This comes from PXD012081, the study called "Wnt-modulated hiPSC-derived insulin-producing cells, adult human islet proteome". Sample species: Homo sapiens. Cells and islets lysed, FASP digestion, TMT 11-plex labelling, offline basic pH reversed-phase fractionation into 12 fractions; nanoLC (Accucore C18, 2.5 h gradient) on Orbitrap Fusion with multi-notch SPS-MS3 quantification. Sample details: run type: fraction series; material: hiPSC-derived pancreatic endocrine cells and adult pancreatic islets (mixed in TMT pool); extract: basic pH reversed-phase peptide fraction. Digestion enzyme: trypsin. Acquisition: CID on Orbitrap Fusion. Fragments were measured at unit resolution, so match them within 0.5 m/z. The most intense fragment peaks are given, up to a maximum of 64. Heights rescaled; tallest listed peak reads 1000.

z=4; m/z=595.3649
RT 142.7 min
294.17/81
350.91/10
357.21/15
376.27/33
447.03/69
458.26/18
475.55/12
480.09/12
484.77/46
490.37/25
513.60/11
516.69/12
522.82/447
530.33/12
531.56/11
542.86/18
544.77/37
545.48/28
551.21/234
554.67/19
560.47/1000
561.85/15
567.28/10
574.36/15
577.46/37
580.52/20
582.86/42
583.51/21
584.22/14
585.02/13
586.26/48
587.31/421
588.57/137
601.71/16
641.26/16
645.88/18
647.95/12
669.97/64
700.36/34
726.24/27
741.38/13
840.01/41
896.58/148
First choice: [TMT6plex]-LDSGK[TMT6plex]ELHINLIPNK[TMT6plex] - 99%
Monoisotopic mass: 2377.4302 Da
Mass error: +0.1 ppm
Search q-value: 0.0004
What each peak is: y1 376.27, y2 490.37, y3 587.31, y3^2 294.17, y4 700.36, b6^2 544.77, b8^2 669.97, b10^3 522.82, b11^2 840.01, b11^3 560.47, b12^2 896.58